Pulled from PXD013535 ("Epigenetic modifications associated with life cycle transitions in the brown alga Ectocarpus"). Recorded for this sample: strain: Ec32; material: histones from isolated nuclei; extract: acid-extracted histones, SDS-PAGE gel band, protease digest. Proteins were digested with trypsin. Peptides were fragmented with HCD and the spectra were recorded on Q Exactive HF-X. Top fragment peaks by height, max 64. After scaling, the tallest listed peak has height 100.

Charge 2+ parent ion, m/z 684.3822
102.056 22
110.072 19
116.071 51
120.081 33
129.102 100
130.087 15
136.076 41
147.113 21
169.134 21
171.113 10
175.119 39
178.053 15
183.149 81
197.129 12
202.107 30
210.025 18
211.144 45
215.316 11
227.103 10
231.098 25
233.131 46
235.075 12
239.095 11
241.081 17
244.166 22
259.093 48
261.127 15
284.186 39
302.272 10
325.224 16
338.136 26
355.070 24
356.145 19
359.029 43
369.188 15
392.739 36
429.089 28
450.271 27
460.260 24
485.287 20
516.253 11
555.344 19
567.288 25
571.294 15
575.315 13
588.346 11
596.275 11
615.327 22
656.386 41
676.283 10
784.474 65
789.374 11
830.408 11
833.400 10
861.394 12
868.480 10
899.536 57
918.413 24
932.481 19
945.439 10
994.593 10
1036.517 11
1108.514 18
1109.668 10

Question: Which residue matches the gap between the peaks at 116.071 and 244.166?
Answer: The peaks are 128.095 apart, matching lysine (K) with residue mass 128.095.

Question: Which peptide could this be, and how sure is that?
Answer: {"EEPLPVKPSFKP": 0.99}

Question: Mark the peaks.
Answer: 116.071 -> y1, 244.166 -> y2, 575.315 -> y5, 899.536 -> y8, 450.271 -> y8(2+), 1109.668 -> y10, 555.344 -> y10(2+), 259.093 -> b2, 356.145 -> b3, 460.260 -> y4-H2O, 784.474 -> y7-H2O, 392.739 -> y7-H2O(2+), 241.081 -> b2-H2O, 338.136 -> b3-H2O, 102.056 -> a1, 231.098 -> a2, 325.224 -> internal PVK, 120.081 -> imm F

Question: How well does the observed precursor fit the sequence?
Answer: Calc. m/z 684.3821, error +0.1 ppm.

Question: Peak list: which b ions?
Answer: b2 and b3.